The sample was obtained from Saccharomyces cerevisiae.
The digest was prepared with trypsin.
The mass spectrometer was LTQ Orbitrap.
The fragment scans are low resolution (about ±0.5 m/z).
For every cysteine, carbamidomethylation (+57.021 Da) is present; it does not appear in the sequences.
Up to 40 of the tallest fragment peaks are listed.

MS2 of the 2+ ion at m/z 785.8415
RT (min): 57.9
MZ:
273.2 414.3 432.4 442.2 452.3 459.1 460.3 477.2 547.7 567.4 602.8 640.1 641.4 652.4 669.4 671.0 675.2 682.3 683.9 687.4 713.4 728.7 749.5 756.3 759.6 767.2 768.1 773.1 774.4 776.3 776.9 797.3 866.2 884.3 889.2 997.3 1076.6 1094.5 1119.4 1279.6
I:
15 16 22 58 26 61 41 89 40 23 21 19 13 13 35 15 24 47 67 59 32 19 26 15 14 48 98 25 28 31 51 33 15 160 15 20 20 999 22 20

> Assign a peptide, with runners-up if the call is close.
GFSGQPLSDDDNYR, 0.99

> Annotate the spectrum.
| m/z | ion |
|---|---|
| 452.3 | y3 |
| 459.1 | b5-H2O |
| 477.2 | b5 |
| 547.7 | y9^2 |
| 567.4 | y4 |
| 602.8 | y10-H2O^2 |
| 669.4 | b7-H2O |
| 682.3 | y5 |
| 683.9 | y12^2 |
| 687.4 | b7 |
| 756.3 | b8-H2O |
| 774.4 | b8 |
| 776.9 | precursor-H2O^2 |
| 797.3 | y6 |
| 884.3 | y7 |
| 997.3 | y8 |
| 1094.5 | y9 |
| 1119.4 | b11 |
| 1279.6 | y11 |

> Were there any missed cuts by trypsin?
Missed sites: 0.

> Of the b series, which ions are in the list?
b5, b7, b8 and b11.